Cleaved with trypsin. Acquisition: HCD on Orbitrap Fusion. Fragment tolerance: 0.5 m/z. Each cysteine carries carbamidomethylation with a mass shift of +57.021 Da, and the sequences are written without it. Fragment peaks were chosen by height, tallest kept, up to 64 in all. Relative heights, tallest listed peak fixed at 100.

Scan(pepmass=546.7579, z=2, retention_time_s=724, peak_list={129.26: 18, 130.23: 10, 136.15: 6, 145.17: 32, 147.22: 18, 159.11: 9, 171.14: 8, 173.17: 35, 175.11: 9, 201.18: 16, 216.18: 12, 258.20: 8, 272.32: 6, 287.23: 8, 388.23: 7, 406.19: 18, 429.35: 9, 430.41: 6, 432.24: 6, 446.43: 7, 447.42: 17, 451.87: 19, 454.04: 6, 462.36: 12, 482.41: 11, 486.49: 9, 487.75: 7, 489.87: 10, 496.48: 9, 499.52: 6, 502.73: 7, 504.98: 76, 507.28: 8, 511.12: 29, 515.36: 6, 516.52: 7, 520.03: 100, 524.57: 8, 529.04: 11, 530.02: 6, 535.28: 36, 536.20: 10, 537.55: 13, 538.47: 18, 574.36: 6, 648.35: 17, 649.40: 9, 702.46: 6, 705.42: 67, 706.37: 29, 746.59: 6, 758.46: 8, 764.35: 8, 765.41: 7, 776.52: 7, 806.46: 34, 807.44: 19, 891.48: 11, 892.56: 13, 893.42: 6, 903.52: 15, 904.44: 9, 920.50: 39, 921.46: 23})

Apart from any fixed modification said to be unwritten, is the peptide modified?
No reportable modification.

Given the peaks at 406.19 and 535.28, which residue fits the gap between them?
Observed difference: 129.09. Matching residue: glutamate (E). Residue mass: 129.04.

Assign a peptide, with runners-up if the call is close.
TANTGIEACR
Match probability: 99%

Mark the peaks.
| m/z | ion |
|---|---|
| 705.42 | y6 |
| 920.50 | y8 |
| 535.28 | y4 |
| 173.17 | b2 |
| 806.46 | y7 |
| 145.17 | a2 |
| 706.37 | y6+i |
| 921.46 | y8+i |
| 807.44 | y7+i |
| 406.19 | y3 |
| 648.35 | y5 |
| 536.20 | y4+i |
| 175.11 | y1 |
| 649.40 | y5+i |
| 496.48 | y9²⁺ |
| 287.23 | b3 |
| 758.46 | b8 |

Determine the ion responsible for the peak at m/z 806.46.
That's y7 at m/z 806.46, in other words the last 7 residues (TGIEACR), charge 1+.